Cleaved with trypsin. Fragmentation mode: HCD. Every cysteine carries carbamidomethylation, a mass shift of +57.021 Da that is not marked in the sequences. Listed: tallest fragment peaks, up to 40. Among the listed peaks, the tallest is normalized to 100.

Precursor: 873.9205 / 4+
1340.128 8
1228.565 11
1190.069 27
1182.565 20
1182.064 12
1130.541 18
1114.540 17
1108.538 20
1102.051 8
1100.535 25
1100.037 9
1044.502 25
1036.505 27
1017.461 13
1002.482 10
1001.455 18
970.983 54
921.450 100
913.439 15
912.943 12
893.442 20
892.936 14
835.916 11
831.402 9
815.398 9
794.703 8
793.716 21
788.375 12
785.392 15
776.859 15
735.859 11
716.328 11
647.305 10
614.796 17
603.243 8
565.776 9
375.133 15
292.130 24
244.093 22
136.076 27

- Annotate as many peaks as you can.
  1002.482 y8
1228.565 y10
614.796 y10++
735.859 y12++
785.392 y13++
835.916 y14++
892.936 y15++
921.450 y16++
970.983 y17++
1044.502 y18++
1108.538 y19++
1190.069 y20++
793.716 y20+++
831.402 y21+++
893.442 y23+++
244.093 b2
375.133 b3
603.243 b5
716.328 b6
815.398 b7
1001.455 b9
1114.540 b10
912.943 y16-NH3++
1100.037 y19-NH3++
292.130 int YQ
136.076 immonium Y
913.439 y16-NH3++ isotope

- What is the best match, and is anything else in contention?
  {"NEMLDIVDAIYQM[Oxidation]VGNTVELPEEENTPEKR": "98%"}